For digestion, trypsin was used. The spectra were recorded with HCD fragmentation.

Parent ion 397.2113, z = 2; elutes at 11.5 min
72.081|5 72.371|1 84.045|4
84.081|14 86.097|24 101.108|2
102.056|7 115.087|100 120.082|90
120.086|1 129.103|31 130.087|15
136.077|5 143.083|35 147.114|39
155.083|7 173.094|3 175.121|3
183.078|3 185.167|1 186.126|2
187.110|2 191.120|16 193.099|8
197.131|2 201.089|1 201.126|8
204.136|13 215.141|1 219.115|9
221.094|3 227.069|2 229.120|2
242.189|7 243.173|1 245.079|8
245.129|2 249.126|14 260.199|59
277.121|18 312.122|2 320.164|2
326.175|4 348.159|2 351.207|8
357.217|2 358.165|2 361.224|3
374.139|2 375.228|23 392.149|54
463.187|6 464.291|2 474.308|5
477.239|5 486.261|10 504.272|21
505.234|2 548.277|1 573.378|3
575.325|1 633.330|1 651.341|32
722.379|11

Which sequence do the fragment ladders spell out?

Precursor m/z = 397.2113, charge = 2+, neutral mass = 792.408 Da.

y ions read from the C-terminal end; the starting point is water plus a proton (19.018):
y1 147.114: +128.096 = K
y2 260.199: +113.085 = L/I
y3 375.228: +115.029 = D
y4 504.272: +129.044 = E
y5 651.341: +147.069 = F
y6 722.379: +71.038 = A
MH+ exceeds the last y ion by 71.04, corresponding to A

Record: peptide AAFEDLK, matched; mass 792.402 Da, calculated. Telling L from I takes more than these masses.

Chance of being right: 0.99
Marked peaks: 84.045 -> immonium E-H2O | 84.081 -> immonium K-NH3 | 86.097 -> immonium L/I | 101.108 -> immonium K | 102.056 -> immonium E | 115.087 -> a2 | 120.082 -> immonium F | 129.103 -> y1-H2O | 130.087 -> y1-NH3 | 143.083 -> b2 | 147.114 -> y1 | 191.120 -> AF-CO internal | 201.126 -> DL-CO internal | 219.115 -> AF internal | 227.069 -> ED-H2O internal | 229.120 -> DL internal | 242.189 -> y2-H2O | 243.173 -> y2-NH3 | 245.079 -> ED internal | 249.126 -> FE-CO internal | 260.199 -> y2 | 277.121 -> FE internal | 326.175 -> y5^2 | 348.159 -> AFE internal | 357.217 -> y3-H2O | 358.165 -> EDL internal | 374.139 -> FED-H2O internal | 375.228 -> y3 | 392.149 -> FED internal | 463.187 -> AFED internal | 486.261 -> y4-H2O | 504.272 -> y4 | 505.234 -> FEDL internal | 633.330 -> y5-H2O | 651.341 -> y5 | 722.379 -> y6